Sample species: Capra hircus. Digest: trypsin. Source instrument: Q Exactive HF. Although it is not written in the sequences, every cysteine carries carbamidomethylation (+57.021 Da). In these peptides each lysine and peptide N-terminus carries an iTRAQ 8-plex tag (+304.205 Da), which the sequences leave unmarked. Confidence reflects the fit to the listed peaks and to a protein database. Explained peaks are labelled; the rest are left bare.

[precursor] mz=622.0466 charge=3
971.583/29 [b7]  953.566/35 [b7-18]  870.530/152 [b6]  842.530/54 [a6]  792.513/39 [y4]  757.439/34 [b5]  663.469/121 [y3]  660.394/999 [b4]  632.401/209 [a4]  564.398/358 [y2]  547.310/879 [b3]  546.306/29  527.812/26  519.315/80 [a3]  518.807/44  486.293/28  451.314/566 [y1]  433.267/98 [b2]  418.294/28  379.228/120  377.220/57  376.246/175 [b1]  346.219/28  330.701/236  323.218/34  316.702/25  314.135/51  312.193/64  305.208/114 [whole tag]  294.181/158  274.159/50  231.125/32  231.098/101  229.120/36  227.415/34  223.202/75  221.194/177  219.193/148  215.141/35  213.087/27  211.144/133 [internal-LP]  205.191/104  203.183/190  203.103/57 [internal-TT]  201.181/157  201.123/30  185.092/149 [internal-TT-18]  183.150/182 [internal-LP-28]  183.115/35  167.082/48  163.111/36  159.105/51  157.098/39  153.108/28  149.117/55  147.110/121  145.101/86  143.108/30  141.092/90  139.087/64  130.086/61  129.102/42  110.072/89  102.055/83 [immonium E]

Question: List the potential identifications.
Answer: AGNLPLTTEVLK
How sure: very strong, 99%

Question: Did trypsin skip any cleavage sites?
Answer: None present.

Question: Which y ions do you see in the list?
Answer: y1, y2, y3 and y4.

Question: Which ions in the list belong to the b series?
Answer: b1, b2, b3, b4, b5, b6 and b7.

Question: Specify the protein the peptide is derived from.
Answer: PH domain-containing protein (A0A8C2SC58), residues 184 to 195; the same sequence is also encoded elsewhere (other genes: 4).